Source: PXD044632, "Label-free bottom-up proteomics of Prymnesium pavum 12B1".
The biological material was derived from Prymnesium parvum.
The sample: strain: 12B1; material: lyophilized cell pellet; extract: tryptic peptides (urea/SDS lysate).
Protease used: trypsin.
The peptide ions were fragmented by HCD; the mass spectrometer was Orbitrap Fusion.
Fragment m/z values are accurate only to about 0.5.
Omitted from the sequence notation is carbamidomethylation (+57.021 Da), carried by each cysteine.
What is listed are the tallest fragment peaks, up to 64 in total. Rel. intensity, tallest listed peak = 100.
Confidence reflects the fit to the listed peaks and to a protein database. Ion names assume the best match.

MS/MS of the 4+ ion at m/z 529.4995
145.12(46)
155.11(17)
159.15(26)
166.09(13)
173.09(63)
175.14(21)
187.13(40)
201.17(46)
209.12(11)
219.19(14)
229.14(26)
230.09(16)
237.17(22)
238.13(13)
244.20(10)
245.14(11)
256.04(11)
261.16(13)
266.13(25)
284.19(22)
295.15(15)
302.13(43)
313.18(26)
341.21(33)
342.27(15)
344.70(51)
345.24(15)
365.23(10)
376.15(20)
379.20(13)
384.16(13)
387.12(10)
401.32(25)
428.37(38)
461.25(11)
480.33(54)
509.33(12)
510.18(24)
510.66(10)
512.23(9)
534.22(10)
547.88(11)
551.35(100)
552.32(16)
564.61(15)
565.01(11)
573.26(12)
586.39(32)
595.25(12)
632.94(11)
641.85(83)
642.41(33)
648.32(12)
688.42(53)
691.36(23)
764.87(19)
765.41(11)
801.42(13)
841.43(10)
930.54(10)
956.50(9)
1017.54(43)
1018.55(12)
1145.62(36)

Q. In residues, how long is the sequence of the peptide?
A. Peptide length = 19 residues.

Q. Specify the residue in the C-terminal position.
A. Arginine [R].

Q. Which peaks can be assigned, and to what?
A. 551.35 y5+; 641.85 y11++; 173.09 b2+; 480.33 y4+; 688.42 y6+; 344.70 y6++; 145.12 a2+; 1017.54 y9+; 428.37 y11+++; 1145.62 y10+; 341.21 b4-H2O+; 586.39 y15+++; 401.32 y7++; 691.36 y12++; 175.14 y1+; 764.87 y13++; 155.11 b2-H2O+; 552.32 y5+ 13C; 379.20 y3+; 801.42 y7+; 573.26 y10++; 509.33 y9++; 1018.55 y9+ 13C; 930.54 y8+

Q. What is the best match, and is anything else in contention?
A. GDGEDLFVHQSEIHATGFR
Assignment confidence: 99%

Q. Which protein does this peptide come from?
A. CSD domain-containing protein (AB1Y20_005265, A0AB34J5C2), residues 123 to 141.

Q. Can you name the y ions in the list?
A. y1, y3, y4, y5, y6, y7, y8, y9, y10, y11, y12, y13 and y15.

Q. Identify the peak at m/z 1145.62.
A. At m/z 1145.62: y10+, corresponding to the last 10 residues (QSEIHATGFR), charge 1+.

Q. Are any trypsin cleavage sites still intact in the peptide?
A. There are none.